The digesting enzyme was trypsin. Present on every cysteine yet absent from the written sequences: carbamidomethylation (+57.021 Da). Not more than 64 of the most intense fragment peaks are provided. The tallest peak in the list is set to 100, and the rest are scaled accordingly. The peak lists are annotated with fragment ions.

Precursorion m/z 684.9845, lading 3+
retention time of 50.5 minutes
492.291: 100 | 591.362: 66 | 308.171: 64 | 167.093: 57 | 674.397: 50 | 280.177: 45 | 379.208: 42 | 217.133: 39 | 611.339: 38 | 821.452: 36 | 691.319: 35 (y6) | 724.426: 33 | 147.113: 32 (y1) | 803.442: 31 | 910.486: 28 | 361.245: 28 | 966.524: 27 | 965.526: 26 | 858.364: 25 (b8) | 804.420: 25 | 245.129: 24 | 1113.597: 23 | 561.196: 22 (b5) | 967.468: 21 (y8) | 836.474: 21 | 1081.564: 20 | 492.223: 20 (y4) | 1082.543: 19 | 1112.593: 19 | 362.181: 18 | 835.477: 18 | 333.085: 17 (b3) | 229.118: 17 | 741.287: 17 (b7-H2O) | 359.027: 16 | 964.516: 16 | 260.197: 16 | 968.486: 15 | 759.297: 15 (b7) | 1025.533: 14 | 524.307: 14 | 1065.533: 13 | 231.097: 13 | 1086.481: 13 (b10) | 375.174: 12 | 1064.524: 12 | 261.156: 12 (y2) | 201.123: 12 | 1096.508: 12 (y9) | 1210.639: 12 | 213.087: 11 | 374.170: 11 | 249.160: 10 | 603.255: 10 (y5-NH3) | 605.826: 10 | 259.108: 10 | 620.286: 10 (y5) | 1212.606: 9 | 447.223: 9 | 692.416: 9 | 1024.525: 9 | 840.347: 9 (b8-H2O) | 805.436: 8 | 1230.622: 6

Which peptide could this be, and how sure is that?
CGDIDPTVVEYIAQCANK (prob. 0.99)
Probable co-eluting peptide: GHLALVTEFGNGELSYTLK (3+, m/z 683.69): y2 260.197, b3 308.171, y3 361.245, b4 379.208, b5 492.291, y4 524.307, b6 591.362, y5 611.339, y6 724.426, b8 821.452, y8 910.486, y9 1024.525